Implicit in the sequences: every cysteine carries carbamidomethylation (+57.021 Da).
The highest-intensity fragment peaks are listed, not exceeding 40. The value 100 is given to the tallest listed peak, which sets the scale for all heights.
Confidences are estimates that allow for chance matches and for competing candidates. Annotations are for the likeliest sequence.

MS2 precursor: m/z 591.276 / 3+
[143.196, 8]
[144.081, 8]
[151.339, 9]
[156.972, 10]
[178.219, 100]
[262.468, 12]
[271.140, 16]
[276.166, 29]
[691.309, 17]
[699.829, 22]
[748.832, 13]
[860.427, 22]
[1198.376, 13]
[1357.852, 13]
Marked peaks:
y2 +TR: 276.166
y8: 860.427
y13^2+: 699.829
b12^2+: 691.309
b13^2+ +D: 748.832
Candidate: MK[+114.0429]AENSHNAGQVDTR
Probability: 90%
Competing matches: none in contention
Chemical formula: C69H114N26O27S | Calculated mass: 1770.8067 Da | Share of listed intensity explained: 35% | Bonds covered: 4 of 14 | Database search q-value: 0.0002 | From protein: Ankyrin repeat and KH domain-containing protein 1 (ANKHD1, Q8IWZ3) | Protein's organism: Homo sapiens | Neutral mass: 1770.806 Da | Order not shown by the fragments: M1-K2, A3-H7, N8-V12, T14-R15

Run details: The biological material was derived from Homo sapiens. Recorded for this sample: strain: HEK293T; material: cells; extract: K-ε-GG ubiquitin remnant peptide enrichment. Proteins were digested with trypsin. The fragmentation method was HCD, and the measurements were made on Orbitrap Fusion Lumos.